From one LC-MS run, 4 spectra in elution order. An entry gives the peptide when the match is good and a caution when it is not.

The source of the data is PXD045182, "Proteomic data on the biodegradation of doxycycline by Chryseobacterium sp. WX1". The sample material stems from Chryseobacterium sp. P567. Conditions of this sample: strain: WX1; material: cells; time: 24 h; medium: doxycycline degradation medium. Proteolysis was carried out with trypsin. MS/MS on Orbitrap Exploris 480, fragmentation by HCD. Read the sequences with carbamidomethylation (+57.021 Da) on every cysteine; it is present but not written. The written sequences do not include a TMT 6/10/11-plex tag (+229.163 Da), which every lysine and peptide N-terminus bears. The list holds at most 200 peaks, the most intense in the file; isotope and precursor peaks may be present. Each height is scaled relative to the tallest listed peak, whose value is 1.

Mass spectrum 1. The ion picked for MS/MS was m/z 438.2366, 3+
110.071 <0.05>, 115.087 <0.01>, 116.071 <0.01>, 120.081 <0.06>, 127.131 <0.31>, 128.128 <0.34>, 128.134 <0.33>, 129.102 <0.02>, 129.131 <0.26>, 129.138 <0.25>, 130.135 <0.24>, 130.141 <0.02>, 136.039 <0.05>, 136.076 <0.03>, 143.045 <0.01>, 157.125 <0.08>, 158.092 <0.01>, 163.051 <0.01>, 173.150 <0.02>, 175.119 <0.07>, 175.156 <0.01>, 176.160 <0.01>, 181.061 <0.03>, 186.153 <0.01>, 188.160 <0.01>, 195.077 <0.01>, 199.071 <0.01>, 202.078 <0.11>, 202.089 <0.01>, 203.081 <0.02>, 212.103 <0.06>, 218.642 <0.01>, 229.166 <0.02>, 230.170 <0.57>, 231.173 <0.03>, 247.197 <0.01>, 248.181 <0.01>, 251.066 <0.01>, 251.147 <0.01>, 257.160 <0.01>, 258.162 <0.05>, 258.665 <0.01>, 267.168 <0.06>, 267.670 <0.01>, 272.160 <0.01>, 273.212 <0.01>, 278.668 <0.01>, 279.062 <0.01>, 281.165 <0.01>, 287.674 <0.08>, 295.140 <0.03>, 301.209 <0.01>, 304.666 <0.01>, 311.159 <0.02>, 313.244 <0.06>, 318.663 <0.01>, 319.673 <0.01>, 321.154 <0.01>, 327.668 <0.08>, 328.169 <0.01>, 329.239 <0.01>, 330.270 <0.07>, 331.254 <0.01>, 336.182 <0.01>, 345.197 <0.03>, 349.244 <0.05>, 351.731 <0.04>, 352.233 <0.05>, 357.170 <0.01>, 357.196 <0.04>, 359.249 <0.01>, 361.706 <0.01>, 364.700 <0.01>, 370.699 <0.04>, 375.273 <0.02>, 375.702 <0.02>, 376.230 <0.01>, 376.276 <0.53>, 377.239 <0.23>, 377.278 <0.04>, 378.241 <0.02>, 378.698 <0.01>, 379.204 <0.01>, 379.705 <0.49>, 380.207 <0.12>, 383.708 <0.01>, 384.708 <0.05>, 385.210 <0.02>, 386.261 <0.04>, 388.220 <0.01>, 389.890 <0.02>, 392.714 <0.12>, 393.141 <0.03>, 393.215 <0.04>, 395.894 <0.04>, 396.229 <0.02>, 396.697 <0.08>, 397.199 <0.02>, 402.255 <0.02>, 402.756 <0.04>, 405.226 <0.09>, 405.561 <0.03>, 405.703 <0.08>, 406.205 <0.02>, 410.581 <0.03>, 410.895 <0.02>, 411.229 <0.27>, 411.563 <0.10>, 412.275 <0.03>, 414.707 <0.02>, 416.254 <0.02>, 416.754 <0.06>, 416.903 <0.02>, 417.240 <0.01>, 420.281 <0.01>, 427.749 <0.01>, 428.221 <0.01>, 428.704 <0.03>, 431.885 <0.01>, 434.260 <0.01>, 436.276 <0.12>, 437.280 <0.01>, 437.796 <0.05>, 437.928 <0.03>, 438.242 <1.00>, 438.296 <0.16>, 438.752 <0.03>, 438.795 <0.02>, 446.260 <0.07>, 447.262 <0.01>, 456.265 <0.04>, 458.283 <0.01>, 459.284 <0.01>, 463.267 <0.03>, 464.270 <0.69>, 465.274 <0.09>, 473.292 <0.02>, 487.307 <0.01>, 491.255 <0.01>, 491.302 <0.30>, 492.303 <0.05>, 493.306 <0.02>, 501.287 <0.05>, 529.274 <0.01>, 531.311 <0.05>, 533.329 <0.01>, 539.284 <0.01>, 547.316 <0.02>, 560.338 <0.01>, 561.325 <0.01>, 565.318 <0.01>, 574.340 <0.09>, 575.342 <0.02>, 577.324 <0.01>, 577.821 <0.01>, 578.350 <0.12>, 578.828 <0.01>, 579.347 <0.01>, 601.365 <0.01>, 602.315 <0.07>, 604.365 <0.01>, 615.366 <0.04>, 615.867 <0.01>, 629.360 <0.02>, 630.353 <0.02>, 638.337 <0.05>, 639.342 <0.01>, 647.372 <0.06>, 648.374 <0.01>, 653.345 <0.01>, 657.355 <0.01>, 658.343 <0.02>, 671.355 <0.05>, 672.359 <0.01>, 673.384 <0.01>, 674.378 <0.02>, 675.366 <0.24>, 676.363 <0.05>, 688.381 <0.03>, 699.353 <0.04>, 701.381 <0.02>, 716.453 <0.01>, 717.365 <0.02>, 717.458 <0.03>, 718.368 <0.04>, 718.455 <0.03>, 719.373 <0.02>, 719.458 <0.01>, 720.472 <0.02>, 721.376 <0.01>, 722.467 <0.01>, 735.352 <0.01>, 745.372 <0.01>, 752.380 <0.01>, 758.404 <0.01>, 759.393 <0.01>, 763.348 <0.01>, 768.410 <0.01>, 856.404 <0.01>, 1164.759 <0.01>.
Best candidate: FSPNM(+15.99)DK
Estimated probability: 75%
Peaks accounted for: 376.276 = y1, 491.302 = y2, 638.337 = y3, 319.673 = y3^2, 752.380 = y4, 377.239 = b1, 464.270 = b2, 561.325 = b3, 675.366 = b4, 359.249 = y1-NH3, 473.292 = y2-H2O, 574.340 = y3-CH4SO, 287.674 = y3-CH4SO^2, 311.159 = y3-NH3^2, 688.381 = y4-CH4SO, 735.352 = y4-NH3, 446.260 = b2-H2O, 657.355 = b4-H2O, 658.343 = b4-NH3, 758.404 = b5-CH4SO, 349.244 = a1, 436.276 = a2, 533.329 = a3, 647.372 = a4, 416.903 = parent-CH4SO^3, 120.081 = imm. F, 230.170 = cleaved tag, 127.131 = tag reporter, 128.128 = tag reporter, 128.134 = tag reporter, 129.131 = tag reporter, 129.138 = tag reporter, 130.135 = tag reporter, 130.141 = tag reporter, 231.173 = cleaved tag 13C, 377.278 = y1 13C, 378.241 = b1 13C, 417.240 = parent-CH4SO^3 13C, 437.280 = a2 13C, 447.262 = b2-H2O 13C, 465.274 = b2 13C, 492.303 = y2 13C, 493.306 = y2 13C2, 575.342 = y3-CH4SO 13C, 639.342 = y3 13C, 648.374 = a4 13C, 676.363 = b4 13C

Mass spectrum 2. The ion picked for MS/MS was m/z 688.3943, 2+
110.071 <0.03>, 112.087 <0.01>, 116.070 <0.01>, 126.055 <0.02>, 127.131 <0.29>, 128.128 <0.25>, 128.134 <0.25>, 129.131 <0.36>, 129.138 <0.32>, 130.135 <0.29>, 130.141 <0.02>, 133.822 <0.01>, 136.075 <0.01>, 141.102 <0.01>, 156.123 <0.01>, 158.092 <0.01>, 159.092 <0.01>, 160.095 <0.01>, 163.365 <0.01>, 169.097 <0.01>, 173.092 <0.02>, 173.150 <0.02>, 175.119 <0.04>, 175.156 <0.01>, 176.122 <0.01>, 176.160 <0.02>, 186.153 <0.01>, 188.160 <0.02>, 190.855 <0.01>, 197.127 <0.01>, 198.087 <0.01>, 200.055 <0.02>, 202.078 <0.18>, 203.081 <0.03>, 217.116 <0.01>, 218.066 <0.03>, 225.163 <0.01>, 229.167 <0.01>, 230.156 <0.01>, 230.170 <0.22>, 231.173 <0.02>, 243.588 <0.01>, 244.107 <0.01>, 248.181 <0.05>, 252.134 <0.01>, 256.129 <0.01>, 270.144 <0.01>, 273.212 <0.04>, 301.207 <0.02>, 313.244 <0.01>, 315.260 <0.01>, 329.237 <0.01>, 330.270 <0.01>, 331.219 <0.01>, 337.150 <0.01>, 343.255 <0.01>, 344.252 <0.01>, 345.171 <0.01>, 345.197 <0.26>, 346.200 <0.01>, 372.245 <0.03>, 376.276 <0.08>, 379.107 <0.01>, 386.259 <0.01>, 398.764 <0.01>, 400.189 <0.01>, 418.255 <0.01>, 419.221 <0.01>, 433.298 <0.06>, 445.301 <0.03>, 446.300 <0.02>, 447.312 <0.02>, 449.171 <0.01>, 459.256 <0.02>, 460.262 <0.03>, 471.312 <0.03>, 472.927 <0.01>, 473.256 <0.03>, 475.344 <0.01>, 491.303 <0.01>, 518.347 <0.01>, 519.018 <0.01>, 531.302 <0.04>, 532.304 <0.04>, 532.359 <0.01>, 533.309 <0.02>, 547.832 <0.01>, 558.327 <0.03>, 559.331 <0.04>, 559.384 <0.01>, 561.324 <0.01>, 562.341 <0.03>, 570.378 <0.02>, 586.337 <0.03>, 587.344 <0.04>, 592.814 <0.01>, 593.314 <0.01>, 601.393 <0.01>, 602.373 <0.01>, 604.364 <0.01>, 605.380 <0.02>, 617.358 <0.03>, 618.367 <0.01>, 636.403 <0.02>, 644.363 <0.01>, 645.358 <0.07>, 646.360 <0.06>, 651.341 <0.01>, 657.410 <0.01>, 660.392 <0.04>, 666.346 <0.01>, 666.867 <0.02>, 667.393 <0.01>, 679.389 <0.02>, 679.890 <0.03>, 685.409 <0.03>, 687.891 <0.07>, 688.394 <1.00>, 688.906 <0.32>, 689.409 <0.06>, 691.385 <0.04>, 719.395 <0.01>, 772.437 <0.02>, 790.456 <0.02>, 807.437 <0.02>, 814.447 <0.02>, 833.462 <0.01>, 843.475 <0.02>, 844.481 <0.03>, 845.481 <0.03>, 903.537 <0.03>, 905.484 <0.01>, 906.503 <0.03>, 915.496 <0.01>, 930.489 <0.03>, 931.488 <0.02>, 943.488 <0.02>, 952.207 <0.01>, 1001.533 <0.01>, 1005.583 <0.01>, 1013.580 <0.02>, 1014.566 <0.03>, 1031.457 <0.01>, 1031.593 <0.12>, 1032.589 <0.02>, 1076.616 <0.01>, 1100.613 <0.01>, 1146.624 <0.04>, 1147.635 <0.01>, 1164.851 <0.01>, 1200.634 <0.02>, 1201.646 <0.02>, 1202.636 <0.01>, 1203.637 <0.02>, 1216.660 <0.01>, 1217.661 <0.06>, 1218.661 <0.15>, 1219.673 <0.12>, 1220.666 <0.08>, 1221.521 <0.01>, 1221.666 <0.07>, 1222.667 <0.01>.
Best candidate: VQEVEDAK
Estimated probability: 55%
Peaks accounted for: 376.276 = y1, 447.312 = y2, 562.341 = y3, 691.385 = y4, 790.456 = y5, 329.237 = b1, 586.337 = b3, 685.409 = b4, 814.447 = b5, 772.437 = y5-H2O, 667.393 = b4-H2O, 657.410 = a4, 679.389 = parent-H2O^2, 679.890 = parent-NH3^2, 688.394 = parent^2, 230.170 = cleaved tag, 127.131 = tag reporter, 128.128 = tag reporter, 128.134 = tag reporter, 129.131 = tag reporter, 129.138 = tag reporter, 130.135 = tag reporter, 130.141 = tag reporter, 231.173 = cleaved tag 13C

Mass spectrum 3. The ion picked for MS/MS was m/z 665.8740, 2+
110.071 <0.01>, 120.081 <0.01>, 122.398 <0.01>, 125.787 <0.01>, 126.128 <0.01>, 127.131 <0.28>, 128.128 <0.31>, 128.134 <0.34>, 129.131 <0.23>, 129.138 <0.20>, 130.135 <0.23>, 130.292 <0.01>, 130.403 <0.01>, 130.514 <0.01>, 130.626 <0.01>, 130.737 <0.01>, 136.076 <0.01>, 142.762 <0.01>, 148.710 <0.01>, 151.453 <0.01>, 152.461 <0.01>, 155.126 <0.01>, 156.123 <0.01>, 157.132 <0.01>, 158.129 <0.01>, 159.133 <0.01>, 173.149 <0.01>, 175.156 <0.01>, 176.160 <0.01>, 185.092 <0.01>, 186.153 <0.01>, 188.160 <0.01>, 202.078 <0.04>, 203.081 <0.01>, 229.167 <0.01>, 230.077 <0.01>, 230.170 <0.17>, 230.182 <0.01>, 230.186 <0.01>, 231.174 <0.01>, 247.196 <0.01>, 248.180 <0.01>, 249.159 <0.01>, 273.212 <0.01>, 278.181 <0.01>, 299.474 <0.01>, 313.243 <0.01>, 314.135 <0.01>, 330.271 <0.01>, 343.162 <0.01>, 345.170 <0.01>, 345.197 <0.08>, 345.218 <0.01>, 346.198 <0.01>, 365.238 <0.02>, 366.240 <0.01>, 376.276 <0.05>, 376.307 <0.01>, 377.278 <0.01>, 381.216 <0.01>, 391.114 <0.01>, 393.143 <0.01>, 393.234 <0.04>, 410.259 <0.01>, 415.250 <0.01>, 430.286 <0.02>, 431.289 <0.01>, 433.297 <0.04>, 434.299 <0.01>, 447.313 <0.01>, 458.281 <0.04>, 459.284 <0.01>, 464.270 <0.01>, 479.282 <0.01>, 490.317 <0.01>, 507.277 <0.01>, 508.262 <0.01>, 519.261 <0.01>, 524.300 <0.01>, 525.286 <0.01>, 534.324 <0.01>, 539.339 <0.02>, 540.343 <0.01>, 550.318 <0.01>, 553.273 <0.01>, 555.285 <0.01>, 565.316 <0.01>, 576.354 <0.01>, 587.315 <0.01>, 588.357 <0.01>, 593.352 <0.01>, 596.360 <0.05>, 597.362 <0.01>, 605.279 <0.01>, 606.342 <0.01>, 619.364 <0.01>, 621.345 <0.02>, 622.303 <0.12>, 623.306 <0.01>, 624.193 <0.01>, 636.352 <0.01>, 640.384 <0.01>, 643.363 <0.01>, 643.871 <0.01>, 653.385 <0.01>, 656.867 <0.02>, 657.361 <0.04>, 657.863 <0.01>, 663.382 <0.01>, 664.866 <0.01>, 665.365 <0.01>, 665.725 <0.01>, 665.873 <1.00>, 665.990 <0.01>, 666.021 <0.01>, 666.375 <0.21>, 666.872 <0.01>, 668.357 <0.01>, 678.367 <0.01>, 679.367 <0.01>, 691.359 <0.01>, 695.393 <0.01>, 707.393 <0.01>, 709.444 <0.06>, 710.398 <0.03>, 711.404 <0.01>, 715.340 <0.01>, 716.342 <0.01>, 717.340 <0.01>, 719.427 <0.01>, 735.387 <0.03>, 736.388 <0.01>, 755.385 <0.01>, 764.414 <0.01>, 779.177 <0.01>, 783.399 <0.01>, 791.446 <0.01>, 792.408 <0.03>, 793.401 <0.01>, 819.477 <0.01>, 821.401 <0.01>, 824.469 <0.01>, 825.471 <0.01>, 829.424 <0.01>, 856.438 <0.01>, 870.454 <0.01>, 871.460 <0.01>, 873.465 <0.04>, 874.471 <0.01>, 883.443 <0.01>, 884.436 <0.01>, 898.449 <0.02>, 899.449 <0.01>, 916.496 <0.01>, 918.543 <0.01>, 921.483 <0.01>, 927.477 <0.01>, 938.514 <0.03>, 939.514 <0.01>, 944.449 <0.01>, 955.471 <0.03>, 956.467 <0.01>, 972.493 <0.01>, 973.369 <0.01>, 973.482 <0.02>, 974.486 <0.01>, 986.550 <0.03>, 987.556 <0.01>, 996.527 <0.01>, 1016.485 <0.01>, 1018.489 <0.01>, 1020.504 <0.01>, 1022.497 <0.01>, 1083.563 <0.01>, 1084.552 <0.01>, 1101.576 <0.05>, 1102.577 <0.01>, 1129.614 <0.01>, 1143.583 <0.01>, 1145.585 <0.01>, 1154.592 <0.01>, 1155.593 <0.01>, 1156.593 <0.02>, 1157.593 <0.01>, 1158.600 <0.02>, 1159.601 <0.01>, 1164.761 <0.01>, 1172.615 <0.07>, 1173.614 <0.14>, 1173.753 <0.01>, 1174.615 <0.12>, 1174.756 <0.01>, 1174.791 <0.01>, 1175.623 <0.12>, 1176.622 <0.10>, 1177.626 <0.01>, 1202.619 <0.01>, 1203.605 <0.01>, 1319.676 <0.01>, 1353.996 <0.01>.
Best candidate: YNDIYGK
Estimated probability: 80%
Peaks accounted for: 376.276 = y1, 433.297 = y2, 596.360 = y3, 709.444 = y4, 824.469 = y5, 938.514 = y6, 393.234 = b1, 507.277 = b2, 622.303 = b3, 735.387 = b4, 898.449 = b5, 955.471 = b6, 921.483 = y6-NH3, 605.279 = b3-NH3, 365.238 = a1, 479.282 = a2, 707.393 = a4, 870.454 = a5, 927.477 = a6, 656.867 = parent-H2O^2, 657.361 = parent-NH3^2, 665.873 = parent^2, 343.162 = internal NDI, 136.076 = imm. Y, 230.170 = cleaved tag, 126.128 = tag reporter, 127.131 = tag reporter, 128.128 = tag reporter, 128.134 = tag reporter, 129.131 = tag reporter, 129.138 = tag reporter, 130.135 = tag reporter, 231.174 = cleaved tag 13C, 366.240 = a1 13C, 377.278 = y1 13C, 434.299 = y2 13C, 597.362 = y3 13C, 623.306 = b3 13C, 657.863 = parent-NH3^2 13C, 666.375 = parent^2 13C, 666.872 = parent^2 13C2, 736.388 = b4 13C, 825.471 = y5 13C, 871.460 = a5 13C, 899.449 = b5 13C, 939.514 = y6 13C, 956.467 = b6 13C

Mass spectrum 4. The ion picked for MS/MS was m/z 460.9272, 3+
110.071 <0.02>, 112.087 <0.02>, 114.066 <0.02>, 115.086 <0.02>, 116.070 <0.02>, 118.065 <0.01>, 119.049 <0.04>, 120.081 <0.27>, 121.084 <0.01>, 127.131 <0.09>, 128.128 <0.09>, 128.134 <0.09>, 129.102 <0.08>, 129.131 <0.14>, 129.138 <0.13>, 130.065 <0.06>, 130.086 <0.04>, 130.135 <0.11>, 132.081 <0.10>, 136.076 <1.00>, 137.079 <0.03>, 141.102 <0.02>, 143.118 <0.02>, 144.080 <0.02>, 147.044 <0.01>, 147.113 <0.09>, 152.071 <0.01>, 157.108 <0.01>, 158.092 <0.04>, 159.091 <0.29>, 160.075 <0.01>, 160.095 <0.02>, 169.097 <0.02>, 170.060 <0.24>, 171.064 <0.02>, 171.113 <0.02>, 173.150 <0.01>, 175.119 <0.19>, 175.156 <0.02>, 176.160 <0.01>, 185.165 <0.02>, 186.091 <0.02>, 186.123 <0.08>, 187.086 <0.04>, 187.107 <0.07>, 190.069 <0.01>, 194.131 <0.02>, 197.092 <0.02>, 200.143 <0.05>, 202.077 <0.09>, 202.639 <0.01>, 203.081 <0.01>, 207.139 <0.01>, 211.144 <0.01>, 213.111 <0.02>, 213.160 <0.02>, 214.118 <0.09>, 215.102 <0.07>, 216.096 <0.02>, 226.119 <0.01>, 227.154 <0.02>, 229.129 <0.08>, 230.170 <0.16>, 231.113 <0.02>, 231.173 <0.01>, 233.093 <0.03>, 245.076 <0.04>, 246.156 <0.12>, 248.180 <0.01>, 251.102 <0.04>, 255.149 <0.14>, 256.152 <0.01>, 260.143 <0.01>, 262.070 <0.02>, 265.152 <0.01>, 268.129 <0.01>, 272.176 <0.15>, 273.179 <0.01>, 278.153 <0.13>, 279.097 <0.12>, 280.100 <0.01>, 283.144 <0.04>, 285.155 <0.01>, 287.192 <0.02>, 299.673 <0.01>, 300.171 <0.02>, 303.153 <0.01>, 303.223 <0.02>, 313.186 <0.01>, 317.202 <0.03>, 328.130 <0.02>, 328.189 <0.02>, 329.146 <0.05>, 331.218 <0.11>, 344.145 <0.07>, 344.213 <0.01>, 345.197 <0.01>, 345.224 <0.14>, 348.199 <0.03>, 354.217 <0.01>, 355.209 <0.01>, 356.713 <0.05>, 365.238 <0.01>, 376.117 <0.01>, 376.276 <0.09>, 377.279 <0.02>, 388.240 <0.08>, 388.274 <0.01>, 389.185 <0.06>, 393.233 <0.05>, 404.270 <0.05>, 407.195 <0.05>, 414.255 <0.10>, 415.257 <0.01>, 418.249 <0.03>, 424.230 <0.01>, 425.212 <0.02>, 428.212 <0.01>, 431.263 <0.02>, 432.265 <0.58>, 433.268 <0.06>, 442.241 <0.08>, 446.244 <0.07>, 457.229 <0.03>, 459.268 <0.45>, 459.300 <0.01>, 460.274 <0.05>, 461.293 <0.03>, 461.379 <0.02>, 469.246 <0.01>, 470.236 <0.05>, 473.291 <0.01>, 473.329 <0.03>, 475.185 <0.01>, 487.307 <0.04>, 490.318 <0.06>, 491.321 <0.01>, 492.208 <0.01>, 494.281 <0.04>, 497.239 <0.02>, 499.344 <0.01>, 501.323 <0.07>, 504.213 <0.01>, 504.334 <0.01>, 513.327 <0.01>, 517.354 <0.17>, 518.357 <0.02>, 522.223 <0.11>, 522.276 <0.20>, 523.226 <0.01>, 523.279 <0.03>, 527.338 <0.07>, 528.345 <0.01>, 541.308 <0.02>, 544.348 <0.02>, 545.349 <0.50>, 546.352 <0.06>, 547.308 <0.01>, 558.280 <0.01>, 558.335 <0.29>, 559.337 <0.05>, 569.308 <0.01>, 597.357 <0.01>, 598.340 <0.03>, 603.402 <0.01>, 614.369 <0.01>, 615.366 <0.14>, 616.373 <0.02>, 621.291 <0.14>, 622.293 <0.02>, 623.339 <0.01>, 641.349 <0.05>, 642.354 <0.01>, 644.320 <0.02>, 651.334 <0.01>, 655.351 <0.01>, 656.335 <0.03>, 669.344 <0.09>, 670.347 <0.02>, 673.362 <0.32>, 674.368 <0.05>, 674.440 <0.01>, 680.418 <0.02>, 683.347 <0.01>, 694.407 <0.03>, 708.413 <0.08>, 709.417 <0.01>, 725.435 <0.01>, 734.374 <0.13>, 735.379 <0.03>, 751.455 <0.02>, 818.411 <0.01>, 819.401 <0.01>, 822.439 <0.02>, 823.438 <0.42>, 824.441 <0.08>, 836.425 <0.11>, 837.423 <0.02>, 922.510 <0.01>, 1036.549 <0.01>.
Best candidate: TTIYDVNVAR
Estimated probability: 99%
Modifications: only the fixed ones | Calculated monoisotopic mass: 1379.7612 Da | Bonds covered: 9 of 9
Peaks accounted for: 175.119 = y1, 246.156 = y2, 345.224 = y3, 459.268 = y4, 558.335 = y5, 673.362 = y6, 836.425 = y7, 331.218 = b1, 432.265 = b2, 545.349 = b3, 708.413 = b4, 823.438 = b5, 922.510 = b6, 1036.549 = b7, 157.108 = y1-H2O, 158.092 = y1-NH3, 229.129 = y2-NH3, 442.241 = y4-NH3, 541.308 = y5-NH3, 655.351 = y6-H2O, 656.335 = y6-NH3, 818.411 = y7-H2O, 819.401 = y7-NH3, 414.255 = b2-H2O, 527.338 = b3-H2O, 303.223 = a1, 404.270 = a2, 517.354 = a3, 680.418 = a4, 143.118 = internal VA-CO, 171.113 = internal VA, 186.123 = internal VN-CO, 187.107 = internal DV-CO, 214.118 = internal VN, 215.102 = internal DV, 251.102 = internal YD-CO, 279.097 = internal YD, 285.155 = internal NVA, 313.186 = internal VNV, 329.146 = internal DVN, 428.212 = internal DVNV, 492.208 = internal YDVN, 112.087 = imm. R-NH3, 136.076 = imm. Y, 230.170 = cleaved tag, 127.131 = tag reporter, 128.128 = tag reporter, 128.134 = tag reporter, 129.131 = tag reporter, 129.138 = tag reporter, 130.135 = tag reporter, 137.079 = imm. Y 13C, 231.173 = cleaved tag 13C, 280.100 = internal YD 13C, 415.257 = b2-H2O 13C, 433.268 = b2 13C, 460.274 = y4 13C, 518.357 = a3 13C, 528.345 = b3-H2O 13C, 546.352 = b3 13C, 559.337 = y5 13C, 674.368 = y6 13C, 709.417 = b4 13C, 824.441 = b5 13C, 837.423 = y7 13C